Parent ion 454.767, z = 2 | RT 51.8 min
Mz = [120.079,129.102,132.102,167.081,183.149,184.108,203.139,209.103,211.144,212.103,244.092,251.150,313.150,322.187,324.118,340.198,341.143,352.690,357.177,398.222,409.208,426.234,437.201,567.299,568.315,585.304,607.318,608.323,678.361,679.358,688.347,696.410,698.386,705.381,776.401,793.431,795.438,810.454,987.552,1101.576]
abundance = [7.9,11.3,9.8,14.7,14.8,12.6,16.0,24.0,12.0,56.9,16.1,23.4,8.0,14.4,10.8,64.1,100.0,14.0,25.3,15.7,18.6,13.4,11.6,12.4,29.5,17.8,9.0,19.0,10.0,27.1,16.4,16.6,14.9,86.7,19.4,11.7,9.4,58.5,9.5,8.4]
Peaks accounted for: y5 (585.304), y6 +L (698.386), y7 +P (795.438), y7(2+) (398.222), b2 +LP (211.144), a2 (183.149), F immonium (120.079)
First choice: LPLAFGKY (fairly confident, 90%)
Chemical formula: C46H69N9O10 | Theoretical neutral mass: 907.5167 Da | Protein match: Solute carrier family 35 member E1 (SLC35E1, Q96K37) | Observed mass: 907.519 Da | Order taken from the database: A4-Y8

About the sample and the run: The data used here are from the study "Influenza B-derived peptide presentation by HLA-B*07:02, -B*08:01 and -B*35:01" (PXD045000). The biological source of the sample is Homo sapiens. Conditions of this sample: strain: C1R.B*35:01; material: B-lymphoblastoid cells; genotype: transfected with HLA-B*35:01; treatment: uninfected; extract: HLA class I peptides immunopurified with W6/32 antibody; fraction: pool 4. The peptides were not produced by a protease digestion step. Acquisition instrument: Q Exactive.